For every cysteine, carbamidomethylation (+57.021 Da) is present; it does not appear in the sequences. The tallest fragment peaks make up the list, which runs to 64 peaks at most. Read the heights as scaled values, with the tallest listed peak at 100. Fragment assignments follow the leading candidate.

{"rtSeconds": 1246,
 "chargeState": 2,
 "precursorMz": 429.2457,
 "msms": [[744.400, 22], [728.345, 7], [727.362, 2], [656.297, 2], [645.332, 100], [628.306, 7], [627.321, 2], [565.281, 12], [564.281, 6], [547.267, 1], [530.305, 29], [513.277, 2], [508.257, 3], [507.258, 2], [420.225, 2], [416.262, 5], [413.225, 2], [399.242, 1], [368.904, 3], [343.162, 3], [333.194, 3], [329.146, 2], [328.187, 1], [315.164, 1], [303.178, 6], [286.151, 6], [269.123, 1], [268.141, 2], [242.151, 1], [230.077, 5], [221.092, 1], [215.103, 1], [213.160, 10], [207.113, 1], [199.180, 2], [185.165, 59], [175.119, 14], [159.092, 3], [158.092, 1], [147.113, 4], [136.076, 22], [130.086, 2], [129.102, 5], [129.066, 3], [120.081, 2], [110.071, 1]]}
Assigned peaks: 175.119 is y_1 +R, 303.178 is y_2 +Q, 416.262 is y_3 +I, 530.305 is y_4 +N, 645.332 is y_5 +D, 744.400 is y_6 +V, 213.160 is b_2 +LV, 328.187 is b_3 +D, 158.092 is y_1-NH3, 286.151 is y_2-NH3, 513.277 is y_4-NH3, 627.321 is y_5-H2O, 628.306 is y_5-NH3, 185.165 is a_2, 215.103 is int VD, 230.077 is int DN, 242.151 is int IQ, 329.146 is int VDN, 343.162 is int DNI
Candidates:
1) LVDNIQR (prob. 99%)
Mods: none | Mass error: +0.2 ppm | Matched intensity: 74% | Order not shown by the fragments: none

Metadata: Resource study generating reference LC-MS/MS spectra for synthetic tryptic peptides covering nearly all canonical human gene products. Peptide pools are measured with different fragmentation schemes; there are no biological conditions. Experimental condition: run type: standard. Fragmentation = HCD. Source: synthetic peptides.